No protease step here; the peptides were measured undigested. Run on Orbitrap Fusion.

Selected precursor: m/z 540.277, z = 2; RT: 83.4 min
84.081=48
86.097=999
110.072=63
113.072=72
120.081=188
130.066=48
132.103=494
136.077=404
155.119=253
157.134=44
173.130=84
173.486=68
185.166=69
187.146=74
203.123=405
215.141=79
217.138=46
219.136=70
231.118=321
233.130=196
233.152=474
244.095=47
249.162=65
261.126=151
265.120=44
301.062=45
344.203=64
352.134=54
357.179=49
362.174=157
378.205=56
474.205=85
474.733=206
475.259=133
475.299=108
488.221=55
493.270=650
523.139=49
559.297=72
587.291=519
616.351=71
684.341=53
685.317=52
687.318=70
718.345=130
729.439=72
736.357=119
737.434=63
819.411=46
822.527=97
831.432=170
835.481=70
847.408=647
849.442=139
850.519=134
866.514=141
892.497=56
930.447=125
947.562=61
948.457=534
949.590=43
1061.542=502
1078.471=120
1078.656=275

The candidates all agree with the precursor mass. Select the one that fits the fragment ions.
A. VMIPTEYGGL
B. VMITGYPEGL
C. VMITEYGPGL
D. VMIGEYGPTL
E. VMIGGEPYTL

E - VMIGGEPYTL. Count of matched b and y ions: 6 for A, 6 for B, 6 for C, 8 for D and 11 for E.

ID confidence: confident, 99%
Marked peaks:
| m/z | ion |
|---|---|
| 86.097 | imm(L/I) |
| 132.103 | y1 |
| 136.077 | imm(Y) |
| 203.123 | a2 |
| 215.141 | y2-H2O |
| 231.118 | b2 |
| 233.130 | int. PY-CO |
| 233.152 | y2 |
| 244.095 | int. GGE |
| 261.126 | int. PY |
| 265.120 | int. YT |
| 344.203 | b3 |
| 357.179 | int. IGGE |
| 362.174 | int. PYT |
| 378.205 | y3-H2O |
| 475.259 | y4-H2O |
| 493.270 | y4 |
| 559.297 | a6 |
| 587.291 | b6 |
| 684.341 | b7 |
| 718.345 | y7-H2O |
| 736.357 | y7 |
| 819.411 | a8 |
| 831.432 | y8-H2O |
| 847.408 | b8 |
| 849.442 | y8 |
| 930.447 | b9-H2O |
| 948.457 | b9 |